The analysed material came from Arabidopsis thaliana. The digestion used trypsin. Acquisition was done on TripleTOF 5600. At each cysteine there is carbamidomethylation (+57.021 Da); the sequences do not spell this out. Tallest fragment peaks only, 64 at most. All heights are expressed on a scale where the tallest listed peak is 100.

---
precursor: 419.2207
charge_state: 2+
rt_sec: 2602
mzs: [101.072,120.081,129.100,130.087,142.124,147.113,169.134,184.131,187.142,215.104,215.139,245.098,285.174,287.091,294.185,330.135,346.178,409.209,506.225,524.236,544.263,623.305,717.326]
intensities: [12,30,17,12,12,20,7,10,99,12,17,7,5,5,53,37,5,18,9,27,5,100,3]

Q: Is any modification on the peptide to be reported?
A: No, none to report.

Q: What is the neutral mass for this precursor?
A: 836.427 Da, i.e. (m/z − 1.00728) × 2.

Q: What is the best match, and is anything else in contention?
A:
1. TIVDDFK	0.99

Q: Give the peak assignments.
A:
  147.113 y1
  294.185 y2
  409.209 y3
  524.236 y4
  623.305 y5
  215.139 b2
  544.263 b5
  130.087 y1-NH3
  506.225 y4-H2O
  187.142 a2
  215.104 internal VD
  120.081 F immonium

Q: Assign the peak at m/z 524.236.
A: Ion: y4. m/z: 524.236. Corresponds to the last 4 residues (DDFK), charge 1+.